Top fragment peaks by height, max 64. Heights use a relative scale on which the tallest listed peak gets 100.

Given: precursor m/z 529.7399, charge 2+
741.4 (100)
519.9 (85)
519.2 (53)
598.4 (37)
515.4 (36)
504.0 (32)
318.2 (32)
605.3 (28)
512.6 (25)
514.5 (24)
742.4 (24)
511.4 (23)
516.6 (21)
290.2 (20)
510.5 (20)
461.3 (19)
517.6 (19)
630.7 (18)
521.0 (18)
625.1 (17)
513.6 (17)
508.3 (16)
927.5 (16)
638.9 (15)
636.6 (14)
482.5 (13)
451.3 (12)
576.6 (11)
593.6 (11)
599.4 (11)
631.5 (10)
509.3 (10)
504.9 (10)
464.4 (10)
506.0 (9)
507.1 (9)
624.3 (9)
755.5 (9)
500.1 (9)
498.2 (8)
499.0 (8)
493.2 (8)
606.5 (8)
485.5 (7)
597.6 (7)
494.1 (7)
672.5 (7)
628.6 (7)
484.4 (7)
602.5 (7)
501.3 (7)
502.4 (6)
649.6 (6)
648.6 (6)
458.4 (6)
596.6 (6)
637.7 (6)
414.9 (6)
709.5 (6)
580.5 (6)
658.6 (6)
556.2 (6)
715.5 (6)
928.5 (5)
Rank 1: MWE[Methyl]FFER
Assignment confidence: 90%
Alternative assignments: none
PTMs: methylation on E3
Formula: C51H67N11O12S
Monoisotopic mass: 1057.4691 Da
Error: -3.7 ppm
Bond coverage: 5 of 6
Precursor neutral mass: 1057.465 Da
Stretches of unproven order: E6-R7
Marked peaks:
290.2,a2
318.2,b2
451.3,y3
461.3,b3
464.4,y6++
598.4,y4
599.4,y4 isotope
741.4,y5
742.4,y5 isotope
755.5,b5
927.5,y6
928.5,y6 isotope

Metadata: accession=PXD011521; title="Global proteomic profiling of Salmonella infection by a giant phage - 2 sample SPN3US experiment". Proteolysis was carried out with trypsin. MS/MS acquired on LTQ Orbitrap Velos. Fragment tolerance: 0.5 m/z.